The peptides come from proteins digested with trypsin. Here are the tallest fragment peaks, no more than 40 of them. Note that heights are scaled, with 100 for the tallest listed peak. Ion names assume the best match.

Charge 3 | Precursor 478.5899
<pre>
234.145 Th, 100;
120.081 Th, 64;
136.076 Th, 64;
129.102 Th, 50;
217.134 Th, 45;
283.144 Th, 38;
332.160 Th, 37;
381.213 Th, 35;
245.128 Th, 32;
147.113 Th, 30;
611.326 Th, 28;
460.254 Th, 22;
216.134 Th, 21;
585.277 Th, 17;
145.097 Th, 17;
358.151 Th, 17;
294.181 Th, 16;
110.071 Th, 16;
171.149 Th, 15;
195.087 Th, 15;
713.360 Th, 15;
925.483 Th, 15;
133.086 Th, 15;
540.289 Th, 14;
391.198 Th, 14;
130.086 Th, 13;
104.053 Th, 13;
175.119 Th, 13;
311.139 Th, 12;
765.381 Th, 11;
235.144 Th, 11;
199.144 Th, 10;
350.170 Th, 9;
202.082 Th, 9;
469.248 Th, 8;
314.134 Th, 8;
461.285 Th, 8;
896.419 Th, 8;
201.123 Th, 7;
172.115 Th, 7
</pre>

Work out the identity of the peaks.
120.081 → Imm-F
136.076 → Imm-Y
129.102 → y1-18
283.144 → a2
147.113 → y1
611.326 → y6
110.071 → Imm-H
925.483 → y9
540.289 → y5
130.086 → y1-17
311.139 → b2
469.248 → y4
201.123 → y2-17

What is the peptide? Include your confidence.
FYVVSNIAAHNAK, probability 0.99

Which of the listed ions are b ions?
b2.

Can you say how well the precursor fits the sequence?
Calculated m/z 478.5894 implies an error of +1.1 ppm.

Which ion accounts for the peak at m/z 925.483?
The peak at m/z 925.483 comes from y9, that is, the last 9 residues (SNIAAHNAK), charge 1+.